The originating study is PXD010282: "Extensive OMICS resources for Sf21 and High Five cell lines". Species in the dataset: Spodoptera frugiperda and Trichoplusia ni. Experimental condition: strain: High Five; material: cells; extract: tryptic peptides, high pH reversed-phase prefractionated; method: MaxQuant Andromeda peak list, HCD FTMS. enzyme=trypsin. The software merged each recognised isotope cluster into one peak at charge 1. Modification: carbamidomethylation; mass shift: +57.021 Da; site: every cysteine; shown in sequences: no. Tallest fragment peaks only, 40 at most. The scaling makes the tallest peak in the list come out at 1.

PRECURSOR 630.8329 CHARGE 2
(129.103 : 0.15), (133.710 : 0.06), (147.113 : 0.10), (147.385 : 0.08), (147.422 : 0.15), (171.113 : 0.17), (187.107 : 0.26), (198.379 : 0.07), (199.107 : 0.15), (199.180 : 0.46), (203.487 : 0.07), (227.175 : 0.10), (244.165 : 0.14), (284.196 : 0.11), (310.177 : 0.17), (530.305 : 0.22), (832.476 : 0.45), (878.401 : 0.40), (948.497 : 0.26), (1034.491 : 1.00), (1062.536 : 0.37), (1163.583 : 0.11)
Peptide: LLGVSTHQDYK (0.99)
Precursor mass error: +0.2 ppm
Explained intensity: 58%
Measured neutral mass: 1259.651 Da
Order not fixed by the main ion series: S5-D9
What each peak is: 129.103 is y(1)-H2O | 147.113 is y(1) | 171.113 is internal LG | 187.107 is internal VS | 199.180 is a(2) | 227.175 is b(2) | 284.196 is b(3) | 310.177 is y(2) | 878.401 is y(7) | 1034.491 is y(9)